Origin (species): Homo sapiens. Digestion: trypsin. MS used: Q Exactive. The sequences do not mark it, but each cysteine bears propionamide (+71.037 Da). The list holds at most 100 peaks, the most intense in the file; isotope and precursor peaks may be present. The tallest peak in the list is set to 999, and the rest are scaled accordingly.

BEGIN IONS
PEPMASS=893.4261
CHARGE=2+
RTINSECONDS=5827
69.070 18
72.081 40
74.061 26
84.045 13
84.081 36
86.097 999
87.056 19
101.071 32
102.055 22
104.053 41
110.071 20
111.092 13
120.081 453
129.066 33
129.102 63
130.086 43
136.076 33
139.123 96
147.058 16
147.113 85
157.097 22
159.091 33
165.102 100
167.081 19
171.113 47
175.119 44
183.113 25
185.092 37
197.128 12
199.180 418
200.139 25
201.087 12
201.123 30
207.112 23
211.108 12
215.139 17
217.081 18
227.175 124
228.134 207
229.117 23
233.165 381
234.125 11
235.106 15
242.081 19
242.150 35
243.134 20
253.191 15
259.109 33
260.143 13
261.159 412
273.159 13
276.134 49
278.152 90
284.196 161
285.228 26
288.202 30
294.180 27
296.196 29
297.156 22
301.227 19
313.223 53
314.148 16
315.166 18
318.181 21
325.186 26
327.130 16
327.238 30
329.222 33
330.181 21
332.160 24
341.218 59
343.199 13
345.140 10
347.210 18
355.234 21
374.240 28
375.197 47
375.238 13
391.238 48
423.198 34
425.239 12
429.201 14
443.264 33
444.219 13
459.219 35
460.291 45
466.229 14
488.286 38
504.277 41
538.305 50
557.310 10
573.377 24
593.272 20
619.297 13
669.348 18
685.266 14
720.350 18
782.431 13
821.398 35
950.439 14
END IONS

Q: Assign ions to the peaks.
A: 147.113: y_1 +K; 278.152: y_2 +M; 391.238: y_3 +L; 538.305: y_4 +F; 669.348: y_5 +M; 782.431: y_6 +L; 227.175: b_2 +II; 284.196: b_3 +G; 355.234: b_4 +A; 129.102: y_1-H2O; 130.086: y_1-NH3; 260.143: y_2-H2O; 199.180: a_2; 327.238: a_4; 101.071: int GA-CO; 129.066: int GA; 171.113: int IG; 201.123: int DL-CO; 217.081: int TD; 229.117: int DL; 242.150: int IGA; 343.199: int IGAT; 345.140: int GATD; 74.061: imm T; 84.081: imm K-NH3; 86.097: imm L/I; 104.053: imm M; 120.081: imm F

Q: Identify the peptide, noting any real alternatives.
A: IIGATDSCGDLMFLMK 90%
Likely interfering peptide: LFIGGLSFETTDESLR (2+), giving 175.119: y_1; 261.159: b_2; 288.202: y_2; 374.240: b_3; 375.238: y_3; 488.286: b_5; 504.277: y_4; 720.350: y_6; 821.398: y_7; 950.439: y_8